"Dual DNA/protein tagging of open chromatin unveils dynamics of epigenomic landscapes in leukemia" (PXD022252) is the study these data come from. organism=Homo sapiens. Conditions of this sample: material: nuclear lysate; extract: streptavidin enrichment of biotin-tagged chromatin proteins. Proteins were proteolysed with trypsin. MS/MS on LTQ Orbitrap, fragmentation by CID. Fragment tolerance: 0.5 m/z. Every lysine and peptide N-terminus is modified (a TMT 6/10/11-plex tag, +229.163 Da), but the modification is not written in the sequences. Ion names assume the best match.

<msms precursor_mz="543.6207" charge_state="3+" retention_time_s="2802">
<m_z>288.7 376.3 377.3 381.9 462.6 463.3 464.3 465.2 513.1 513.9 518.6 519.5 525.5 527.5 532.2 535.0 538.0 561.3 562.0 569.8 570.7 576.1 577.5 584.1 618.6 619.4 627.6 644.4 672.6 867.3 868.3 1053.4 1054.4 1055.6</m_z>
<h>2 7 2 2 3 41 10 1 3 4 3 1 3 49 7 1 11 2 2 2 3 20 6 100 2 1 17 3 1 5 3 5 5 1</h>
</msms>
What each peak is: y1 = 376.3; y2 = 463.3; y3 = 576.1; y3 2+ = 288.7; y8 2+ = 577.5; b6 = 867.3; b7 = 1053.4; b7 2+ = 527.5; b8 2+ = 584.1; b9 2+ = 627.6; p-H2O 3+ = 538.0; y1 isotope = 377.3; y2 isotope = 464.3; b6 isotope = 868.3
Candidate peptides:
  DMGYGNWISK	99%
Modifications: only the fixed ones
Theoretical neutral mass: 1627.8434 Da
Precursor mass error: -1.9 ppm
Source protein: Double-stranded RNA-specific adenosine deaminase (ADAR, P55265)
Protein positions: 1205-1214
Precursor neutral mass: 1627.840 Da